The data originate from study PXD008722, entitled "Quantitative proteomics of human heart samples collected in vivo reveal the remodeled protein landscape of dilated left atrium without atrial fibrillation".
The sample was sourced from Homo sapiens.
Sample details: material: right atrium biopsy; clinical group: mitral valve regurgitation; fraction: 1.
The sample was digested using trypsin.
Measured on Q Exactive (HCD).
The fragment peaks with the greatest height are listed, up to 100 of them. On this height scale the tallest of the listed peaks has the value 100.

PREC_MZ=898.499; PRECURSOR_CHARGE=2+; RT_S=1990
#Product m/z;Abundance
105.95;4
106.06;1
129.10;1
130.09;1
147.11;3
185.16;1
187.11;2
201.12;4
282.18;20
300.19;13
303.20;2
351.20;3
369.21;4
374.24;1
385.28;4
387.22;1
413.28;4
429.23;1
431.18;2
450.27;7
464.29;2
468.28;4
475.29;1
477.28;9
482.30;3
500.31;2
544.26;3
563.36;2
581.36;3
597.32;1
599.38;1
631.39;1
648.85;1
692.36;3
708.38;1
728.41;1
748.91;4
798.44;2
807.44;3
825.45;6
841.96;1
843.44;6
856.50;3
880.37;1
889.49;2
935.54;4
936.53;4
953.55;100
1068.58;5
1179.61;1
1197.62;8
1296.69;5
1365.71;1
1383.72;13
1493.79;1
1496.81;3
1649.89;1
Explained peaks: 147.11 = y1 +K, 303.20 = y3 +GV, 374.24 = y4 +A, 475.29 = y5 +T, 631.39 = y6 +R, 856.50 = y8 +PQ, 953.55 = y9 +P, 477.28 = y9²⁺, 1068.58 = y10 +D, 1197.62 = y11 +E, 1296.69 = y12 +V, 648.85 = y12²⁺, 1383.72 = y13 +S, 692.36 = y13²⁺, 1496.81 = y14 +I, 748.91 = y14²⁺, 798.44 = y15²⁺ +V, 841.96 = y16²⁺ +S, 201.12 = b2 +LS, 300.19 = b3 +V, 413.28 = b4 +I, 500.31 = b5 +S, 599.38 = b6 +V, 728.41 = b7 +E, 843.44 = b8 +D, 1493.79 = b14, 1649.89 = b16 +GV, 129.10 = y1-H2O, 130.09 = y1-NH3, 935.54 = y9-H2O, 936.53 = y9-NH3, 1179.61 = y11-H2O, 1365.71 = y13-H2O, 282.18 = b3-H2O, 482.30 = b5-H2O, 581.36 = b6-H2O, 385.28 = a4, 889.49 = parent-H2O²⁺, 187.11 = SV internal, 387.22 = SVIS internal, 429.23 = ISVE internal, 431.18 = SVED internal
Top hit: LSVISVEDPPQRTAGVK
Assignment confidence: 99%
Calculated mass: 1794.9840 Da | Intensity explained: 85% | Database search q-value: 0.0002 | Organism: Homo sapiens | Order not fixed by the main ion series: P10-Q11, G15-V16